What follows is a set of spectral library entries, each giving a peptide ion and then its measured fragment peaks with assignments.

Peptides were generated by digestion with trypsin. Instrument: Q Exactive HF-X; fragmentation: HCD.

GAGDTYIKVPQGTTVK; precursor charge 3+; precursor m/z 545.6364
101.073	59	a2
113.073	37	?
120.083	20	?
129.068	50	b2
129.104	62	y1-18
130.088	19	y1-17
136.078	27	Y immonium
143.120	100	?
147.115	40	y1
155.120	19	?
161.076	14	?
171.115	42	?
185.131	16	?
186.090	11	b3
186.126	52	?
203.124	29	?
214.122	20	?
215.143	25	?
216.101	11	?
231.119	23	?
243.137	28	?
244.096	14	AGD internal
251.106	64	?
262.143	26	?
265.122	12	?
268.169	15	?
279.101	15	?
285.160	55	?
361.212	19	?
365.713	22	y7^2+
399.229	11	?
414.277	27	?
415.280	34	?
432.252	12	?
505.306	11	y5
535.835	14	y10^2+
536.322	19	?
591.794	23	?
603.365	16	?
604.366	21	?
648.339	14	?
667.895	15	y12^2+
678.324	18	b7
703.409	21	?
704.410	61	?
705.413	86	?
730.421	77	y7
731.414	37	?
732.408	24	?
740.376	12	?
753.922	29	y14^2+
760.373	16	?
777.416	13	?
803.485	11	?
804.482	21	?
829.487	24	y8
848.431	20	?
859.444	22	?
899.387	12	?
900.371	11	?
901.363	14	?
918.528	25	?
919.528	29	?
957.586	20	y9
Estimated probability: 99%

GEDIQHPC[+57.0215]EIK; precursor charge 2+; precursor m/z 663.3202
101.072	6	Q immonium
102.056	7	E immonium
110.073	15	H immonium
120.083	10	?
129.104	33	y1-18
130.089	20	y1-17
136.077	6	?
141.068	8	?
147.115	42	y1
159.079	20	a2
167.084	4	?
187.074	27	b2
201.126	12	DI-28 internal
204.137	6	?
229.121	4	DI internal
235.122	4	HP internal
249.127	5	?
260.201	30	y2
300.931	20	?
302.103	67	b3
305.181	4	?
371.236	4	y3-18
387.137	12	PC[+57.0215]E internal
387.193	23	a4
392.147	4	?
415.190	16	b4
419.270	7	?
447.223	5	y7-18^2+
447.720	7	y7-17^2+
500.224	11	PC[+57.0215]EI internal
502.258	4	?
512.772	10	y8^2+
543.244	7	b5
549.279	14	y4
570.288	22	y9^2+
618.325	7	?
629.831	7	?
630.834	28	?
641.827	4	?
645.802	5	?
646.332	100	y5
652.315	14	a6
653.818	5	?
654.316	13	prec-18^2+
680.308	33	b6
746.392	4	?
765.378	18	y6-18
783.394	49	y6
820.441	4	?
884.460	13	?
893.442	6	y7-18
894.436	15	y7-17
909.456	10	?
910.433	7	?
911.454	21	y7
1024.533	6	y8
1047.549	5	?
1048.553	6	?
1055.518	4	?
1066.441	25	b9
1139.564	6	y9
1151.524	5	a10
1179.516	11	b10
1180.543	4	?
Estimated probability: 99%